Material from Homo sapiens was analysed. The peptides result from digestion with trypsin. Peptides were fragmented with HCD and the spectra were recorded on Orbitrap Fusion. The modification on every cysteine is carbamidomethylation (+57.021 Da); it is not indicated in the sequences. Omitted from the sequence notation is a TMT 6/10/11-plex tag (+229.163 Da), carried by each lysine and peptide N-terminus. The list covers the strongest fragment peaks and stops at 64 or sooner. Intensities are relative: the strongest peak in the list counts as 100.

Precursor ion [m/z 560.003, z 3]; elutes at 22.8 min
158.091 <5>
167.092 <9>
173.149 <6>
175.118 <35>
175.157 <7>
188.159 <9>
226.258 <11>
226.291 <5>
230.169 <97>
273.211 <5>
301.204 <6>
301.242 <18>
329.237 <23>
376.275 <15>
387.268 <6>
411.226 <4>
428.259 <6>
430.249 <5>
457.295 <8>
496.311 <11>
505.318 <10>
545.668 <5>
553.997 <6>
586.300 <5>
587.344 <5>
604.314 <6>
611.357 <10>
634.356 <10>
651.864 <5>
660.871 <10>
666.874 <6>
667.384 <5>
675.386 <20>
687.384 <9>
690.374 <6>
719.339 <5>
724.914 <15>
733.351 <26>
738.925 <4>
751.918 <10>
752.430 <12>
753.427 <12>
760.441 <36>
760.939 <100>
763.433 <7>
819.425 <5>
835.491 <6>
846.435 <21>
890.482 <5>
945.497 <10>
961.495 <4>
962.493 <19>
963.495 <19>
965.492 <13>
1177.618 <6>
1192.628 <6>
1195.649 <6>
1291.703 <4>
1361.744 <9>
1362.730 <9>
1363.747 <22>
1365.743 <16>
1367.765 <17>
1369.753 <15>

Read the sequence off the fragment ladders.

For the precursor at m/z 560.003 in charge state 3+, the neutral mass is 1676.987 Da.

y ions in order from the C-terminus, measured from water plus a proton (19.018):
y1 376.275: +357.257 = K(+229.16)
y2 505.318: +129.043 = E
y3 634.356: +129.038 = E
Mass difference, last y ion to MH+: 1043.64 = a gap of unknown composition

b-ion series, N-terminus onward, starting at 1.007 (a proton):
b1 329.237: +328.230 = V with the terminal +229.16
b2 457.295: +128.058 = Q
b4 687.384: +230.089 = possibly E + T, or M + V

From b 687.384, y 634.356 and the neutral mass: 357.26 = K(+229.16)

So far the sequence reads VQ[gap 230.089]KEEK, with masses in place of the unread parts.

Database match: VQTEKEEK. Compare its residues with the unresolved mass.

230.089 Da is TE, whose residues add up to 230.090.
Calculated mass 1676.992 Da; observed 1676.987 Da.

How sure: 99%
Annotated peaks: cleaved tag at 230.169 | a1 at 301.242 | b1 at 329.237 | y1 at 376.275 | b2 at 457.295 | y4++ at 496.311 | y2 at 505.318 | parent-H2O+++ at 553.997 | b6++ at 587.344 | y6++ at 611.357 | y3 at 634.356 | b7++ at 651.864 | y7-NH3++ at 666.874 | y7++ at 675.386 | b4 at 687.384